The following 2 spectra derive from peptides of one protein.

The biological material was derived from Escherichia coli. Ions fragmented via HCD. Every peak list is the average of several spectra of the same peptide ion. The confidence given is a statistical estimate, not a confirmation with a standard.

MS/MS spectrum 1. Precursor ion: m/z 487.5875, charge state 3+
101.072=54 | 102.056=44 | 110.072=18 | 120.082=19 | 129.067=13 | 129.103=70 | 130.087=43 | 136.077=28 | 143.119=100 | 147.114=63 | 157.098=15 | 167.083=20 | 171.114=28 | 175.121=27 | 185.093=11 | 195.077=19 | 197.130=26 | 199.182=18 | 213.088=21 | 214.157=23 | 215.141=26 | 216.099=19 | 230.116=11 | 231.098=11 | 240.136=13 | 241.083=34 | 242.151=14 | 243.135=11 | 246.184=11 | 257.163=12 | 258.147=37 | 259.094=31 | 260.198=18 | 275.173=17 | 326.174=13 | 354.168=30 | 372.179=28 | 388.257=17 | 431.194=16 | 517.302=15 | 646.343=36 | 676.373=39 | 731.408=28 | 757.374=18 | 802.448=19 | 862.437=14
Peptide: EELLTTQEELQK
Est. probability: 99%
Annotation: 147.114 [y1]; 275.173 [y2]; 388.257 [y3]; 517.302 [y4]; 646.343 [y5]; 259.094 [b2]; 372.179 [b3]; 129.103 [y1-H2O]; 130.087 [y1-NH3]; 257.163 [y2-H2O]; 258.147 [y2-NH3]; 757.374 [y6-NH3]; 241.083 [b2-H2O]; 354.168 [b3-H2O]; 102.056 [a1]; 231.098 [a2]; 101.072 [immonium Q]

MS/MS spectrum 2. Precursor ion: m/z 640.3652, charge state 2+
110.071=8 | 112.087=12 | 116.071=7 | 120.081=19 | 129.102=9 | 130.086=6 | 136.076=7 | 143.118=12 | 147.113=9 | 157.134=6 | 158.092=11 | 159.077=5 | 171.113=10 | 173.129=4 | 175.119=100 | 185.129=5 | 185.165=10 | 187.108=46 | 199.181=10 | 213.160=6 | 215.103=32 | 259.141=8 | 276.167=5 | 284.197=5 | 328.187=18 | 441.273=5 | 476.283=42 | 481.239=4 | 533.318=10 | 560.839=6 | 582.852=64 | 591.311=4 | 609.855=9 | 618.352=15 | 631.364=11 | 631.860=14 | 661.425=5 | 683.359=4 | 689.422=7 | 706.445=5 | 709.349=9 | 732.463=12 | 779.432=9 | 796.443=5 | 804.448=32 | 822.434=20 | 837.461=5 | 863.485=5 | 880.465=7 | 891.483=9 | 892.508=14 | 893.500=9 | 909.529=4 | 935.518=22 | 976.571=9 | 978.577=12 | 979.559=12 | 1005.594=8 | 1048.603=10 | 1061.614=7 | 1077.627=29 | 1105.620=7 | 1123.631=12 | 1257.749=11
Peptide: DVIILLDSITR + a sodium ion in place of a proton (+21.982 Da) (site open)
Est. probability: 99%
Annotation: 175.119 [y1]; 276.167 [y2]; 476.283 [y4]; 533.318 [y9^2]; 582.852 [y10^2]; 215.103 [b2]; 328.187 [b3]; 441.273 [b4]; 804.448 [b7]; 891.483 [b8]; 1105.620 [b10]; 158.092 [y1-NH3]; 259.141 [y2-NH3]; 709.349 [y6-NH3]; 822.434 [y7-NH3]; 935.518 [y8-NH3]; 1048.603 [y9-NH3]; 187.108 [a2]; 863.485 [a8]; 1077.627 [a10]; 631.364 [prec-H2O^2]; 185.165 [internal VI-CO]; 213.160 [internal VI]; 112.087 [immonium R-NH3]; 631.860 [prec-H2O^2 iso1]

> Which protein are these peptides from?
Transcription termination factor Rho (rho, P0AG30).

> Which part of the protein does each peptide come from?
DVIILLDSITR (259-269), EELLTTQEELQK (368-379).

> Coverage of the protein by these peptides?
Of 419 residues, they cover 23 (5%).